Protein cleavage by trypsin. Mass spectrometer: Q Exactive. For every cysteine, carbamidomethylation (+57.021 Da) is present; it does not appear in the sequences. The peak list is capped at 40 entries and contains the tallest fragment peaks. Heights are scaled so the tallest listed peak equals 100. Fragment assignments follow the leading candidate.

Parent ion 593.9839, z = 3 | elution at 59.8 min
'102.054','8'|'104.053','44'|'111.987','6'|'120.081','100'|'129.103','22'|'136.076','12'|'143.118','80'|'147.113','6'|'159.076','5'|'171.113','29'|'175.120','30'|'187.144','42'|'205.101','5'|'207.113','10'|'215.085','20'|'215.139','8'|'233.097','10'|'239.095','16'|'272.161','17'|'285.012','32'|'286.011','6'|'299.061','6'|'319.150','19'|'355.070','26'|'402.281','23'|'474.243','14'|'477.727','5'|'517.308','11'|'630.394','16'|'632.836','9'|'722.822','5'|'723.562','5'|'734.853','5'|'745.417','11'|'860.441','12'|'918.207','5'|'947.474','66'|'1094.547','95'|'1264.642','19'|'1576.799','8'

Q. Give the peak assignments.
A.
F immonium: 120.081
y_9: 1094.547
a_2: 143.118
y_8: 947.474
M immonium: 104.053
TI-CO internal: 187.144
y_1: 175.120
b_2: 171.113
y_3: 402.281
MT-H2O internal: 215.085
y_11: 1264.642
TIG internal: 272.161
y_5: 630.394
y_8^2+: 474.243
y_7: 860.441
y_4: 517.308
y_6: 745.417
MT internal: 233.097
y_11^2+: 632.836
TI internal: 215.139
MT-CO internal: 205.101

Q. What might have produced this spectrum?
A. {"GLMTIGLFSDDIDKVR": "99%"}

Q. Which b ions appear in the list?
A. b2.